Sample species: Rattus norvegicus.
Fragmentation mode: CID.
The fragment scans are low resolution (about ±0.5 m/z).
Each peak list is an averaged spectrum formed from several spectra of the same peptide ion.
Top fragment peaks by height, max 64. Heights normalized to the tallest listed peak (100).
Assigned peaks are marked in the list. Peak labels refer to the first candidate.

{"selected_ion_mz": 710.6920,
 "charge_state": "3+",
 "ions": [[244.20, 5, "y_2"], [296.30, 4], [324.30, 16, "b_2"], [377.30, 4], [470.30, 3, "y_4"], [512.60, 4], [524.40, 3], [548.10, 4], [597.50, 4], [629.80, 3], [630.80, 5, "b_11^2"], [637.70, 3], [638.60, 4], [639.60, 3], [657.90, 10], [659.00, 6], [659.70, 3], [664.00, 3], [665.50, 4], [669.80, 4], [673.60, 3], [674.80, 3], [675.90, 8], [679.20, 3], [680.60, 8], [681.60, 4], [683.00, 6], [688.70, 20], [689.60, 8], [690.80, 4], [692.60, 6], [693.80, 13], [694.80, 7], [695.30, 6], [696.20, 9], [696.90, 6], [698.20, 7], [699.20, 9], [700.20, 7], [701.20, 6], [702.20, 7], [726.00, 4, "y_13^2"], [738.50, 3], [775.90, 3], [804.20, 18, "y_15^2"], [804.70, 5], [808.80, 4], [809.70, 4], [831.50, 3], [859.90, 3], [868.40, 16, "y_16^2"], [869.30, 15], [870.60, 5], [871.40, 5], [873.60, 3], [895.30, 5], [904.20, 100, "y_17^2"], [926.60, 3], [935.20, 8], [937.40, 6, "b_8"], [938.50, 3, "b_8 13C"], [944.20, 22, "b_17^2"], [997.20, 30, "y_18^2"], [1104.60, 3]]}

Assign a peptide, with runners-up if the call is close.
HWAEGVTRPPEPTTTPEPK
ID confidence: 0.99